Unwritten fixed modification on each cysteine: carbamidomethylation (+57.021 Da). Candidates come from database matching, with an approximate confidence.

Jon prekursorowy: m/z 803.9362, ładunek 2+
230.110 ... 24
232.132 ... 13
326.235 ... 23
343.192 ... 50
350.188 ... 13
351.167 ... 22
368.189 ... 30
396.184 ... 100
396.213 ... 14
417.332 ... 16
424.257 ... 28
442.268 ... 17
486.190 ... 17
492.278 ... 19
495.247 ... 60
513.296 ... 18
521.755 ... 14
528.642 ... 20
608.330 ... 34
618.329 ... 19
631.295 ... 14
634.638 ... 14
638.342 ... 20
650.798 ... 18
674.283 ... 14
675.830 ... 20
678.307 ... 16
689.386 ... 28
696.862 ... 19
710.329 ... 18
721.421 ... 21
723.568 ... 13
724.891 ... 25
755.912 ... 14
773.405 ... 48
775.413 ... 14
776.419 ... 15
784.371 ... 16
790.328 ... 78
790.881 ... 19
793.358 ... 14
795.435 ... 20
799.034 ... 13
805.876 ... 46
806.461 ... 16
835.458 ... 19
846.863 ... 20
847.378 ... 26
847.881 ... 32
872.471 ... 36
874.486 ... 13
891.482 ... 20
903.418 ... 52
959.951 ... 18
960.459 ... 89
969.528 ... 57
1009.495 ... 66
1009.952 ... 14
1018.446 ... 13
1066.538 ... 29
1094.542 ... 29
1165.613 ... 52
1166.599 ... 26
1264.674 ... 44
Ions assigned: 230.110 [b3+]; 343.192 [b4+]; 424.257 [b5-H2O+]; 442.268 [b5+]; 638.342 [b7+]; 689.386 [y13++]; 724.891 [y14++]; 773.405 [y7+]; 795.435 [precursor-NH3++]; 872.471 [y8+]; 891.482 [b10+]; 969.528 [y9+]; 1165.613 [y11+]; 1264.674 [y12+]
Peptide: TGAIVD(-h2o)VPVGEELLGR
ID confidence: 40%
Alternative assignments: anything else (prob. 60%)
Observed mass: 1605.858 Da

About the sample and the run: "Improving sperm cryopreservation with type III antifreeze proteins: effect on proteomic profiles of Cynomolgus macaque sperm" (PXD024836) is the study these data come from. Experimental condition: organism: Macaca fascicularis; material: sperm. The protein sample was treated with trypsin for digestion. The instrument used was timsTOF Pro.